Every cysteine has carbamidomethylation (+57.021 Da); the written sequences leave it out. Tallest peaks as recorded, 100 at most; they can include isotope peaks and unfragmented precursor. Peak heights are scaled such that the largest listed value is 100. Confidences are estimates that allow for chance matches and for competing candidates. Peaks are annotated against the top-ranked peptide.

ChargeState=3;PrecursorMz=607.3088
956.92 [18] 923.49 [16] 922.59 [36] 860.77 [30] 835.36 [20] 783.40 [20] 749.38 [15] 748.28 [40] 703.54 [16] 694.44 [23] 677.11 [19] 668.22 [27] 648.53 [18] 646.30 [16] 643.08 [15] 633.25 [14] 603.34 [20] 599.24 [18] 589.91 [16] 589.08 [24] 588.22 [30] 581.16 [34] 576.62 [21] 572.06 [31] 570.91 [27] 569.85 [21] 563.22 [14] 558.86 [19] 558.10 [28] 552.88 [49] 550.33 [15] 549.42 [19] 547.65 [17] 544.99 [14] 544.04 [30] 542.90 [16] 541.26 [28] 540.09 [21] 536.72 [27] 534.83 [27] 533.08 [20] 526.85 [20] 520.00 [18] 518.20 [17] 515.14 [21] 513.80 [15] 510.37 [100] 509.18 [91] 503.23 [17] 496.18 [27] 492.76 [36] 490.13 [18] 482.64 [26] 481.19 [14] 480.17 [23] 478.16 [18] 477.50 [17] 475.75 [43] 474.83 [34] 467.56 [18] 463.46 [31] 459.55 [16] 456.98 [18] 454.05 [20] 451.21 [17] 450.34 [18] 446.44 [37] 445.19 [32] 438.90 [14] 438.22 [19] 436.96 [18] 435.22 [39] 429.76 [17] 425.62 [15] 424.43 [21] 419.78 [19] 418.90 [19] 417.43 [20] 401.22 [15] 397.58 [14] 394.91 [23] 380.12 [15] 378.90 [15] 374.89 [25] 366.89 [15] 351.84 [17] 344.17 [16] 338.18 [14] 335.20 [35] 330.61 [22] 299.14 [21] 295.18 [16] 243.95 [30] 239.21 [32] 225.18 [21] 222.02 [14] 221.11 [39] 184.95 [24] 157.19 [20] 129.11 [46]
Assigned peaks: y4 445.19 | y14^3+ 463.46 | y10^2+ 510.37 | b10^2+ 536.72 | y14^2+ 694.44 | y7 748.28 | y7 iso1 749.38 | y8 835.36 | y9 922.59 | y9 iso1 923.49
Possible sequences: {"KHS(ph)PPSSPSSTTTLGKK": "75%", "KHSPPSS(ph)PSSTTTLGKK": "15%"}
From protein: Enhancer of mRNA-decapping protein 1 (EDC1, P53080)

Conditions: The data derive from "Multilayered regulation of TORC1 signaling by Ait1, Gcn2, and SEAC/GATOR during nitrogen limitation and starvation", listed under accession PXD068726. Organism of origin: Saccharomyces cerevisiae. Enzyme used for proteolysis: trypsin. Which instrument? Orbitrap Fusion Lumos. Fragment m/z values are accurate only to about 0.5.